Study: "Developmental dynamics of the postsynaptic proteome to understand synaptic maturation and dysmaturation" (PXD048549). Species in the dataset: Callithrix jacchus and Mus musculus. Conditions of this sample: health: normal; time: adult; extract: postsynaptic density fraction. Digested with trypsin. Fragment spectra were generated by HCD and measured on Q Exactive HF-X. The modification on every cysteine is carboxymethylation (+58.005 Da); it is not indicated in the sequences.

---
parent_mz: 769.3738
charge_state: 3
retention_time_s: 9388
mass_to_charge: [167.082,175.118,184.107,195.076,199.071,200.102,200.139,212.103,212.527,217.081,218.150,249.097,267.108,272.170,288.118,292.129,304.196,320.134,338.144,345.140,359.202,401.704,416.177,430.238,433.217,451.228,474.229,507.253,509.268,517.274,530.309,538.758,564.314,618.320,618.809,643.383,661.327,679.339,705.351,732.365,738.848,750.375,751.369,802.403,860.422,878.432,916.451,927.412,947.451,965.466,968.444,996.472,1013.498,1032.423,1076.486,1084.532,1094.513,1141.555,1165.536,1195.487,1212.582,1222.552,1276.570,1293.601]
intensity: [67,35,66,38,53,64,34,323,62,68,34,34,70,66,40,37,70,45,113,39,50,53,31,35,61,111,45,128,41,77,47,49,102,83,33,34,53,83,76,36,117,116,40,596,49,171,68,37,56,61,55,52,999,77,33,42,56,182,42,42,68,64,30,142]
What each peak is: 175.118 is y1 | 184.107 is internal PN-CO | 199.071 is internal SE-H2O | 200.102 is internal AQ | 212.103 is internal PN | 217.081 is internal SE | 249.097 is b2-H2O | 267.108 is b2 | 272.170 is y2 | 288.118 is internal SEA | 320.134 is b3-H2O | 338.144 is b3 | 345.140 is internal QSE | 359.202 is y3 | 401.704 is y8(2+) | 416.177 is internal AQSE | 430.238 is y4 | 433.217 is b4-H2O | 451.228 is b4 | 474.229 is b9-H2O(2+) | 507.253 is y10(2+) | 517.274 is y5 | 538.758 is b10-H2O(2+) | 564.314 is b5 | 618.320 is y6 | 661.327 is b6-H2O | 679.339 is b6 | 705.351 is y7 | 732.365 is b7-H2O | 750.375 is b7 | 802.403 is y8 | 860.422 is b8-H2O | 878.432 is b8 | 916.451 is y9 | 947.451 is b9-H2O | 965.466 is b9 | 996.472 is y10-NH3 | 1013.498 is y10 | 1084.532 is y11 | 1094.513 is b10 | 1141.555 is y12 | 1165.536 is b11 | 1212.582 is y13 | 1276.570 is b13-NH3 | 1293.601 is b13
Rank 1: EHAIIDAQSEAGAPNPSTSASPR
Chance of being right: 0.99
Modifications: none | Elemental formula: C95H152N30O37 | Monoisotopic mass: 2305.0935 Da | Precursor error: +2.6 ppm | Matched intensity: 83% | Bond coverage: 21 of 22 | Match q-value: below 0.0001 | Order taken from the database: E1-H2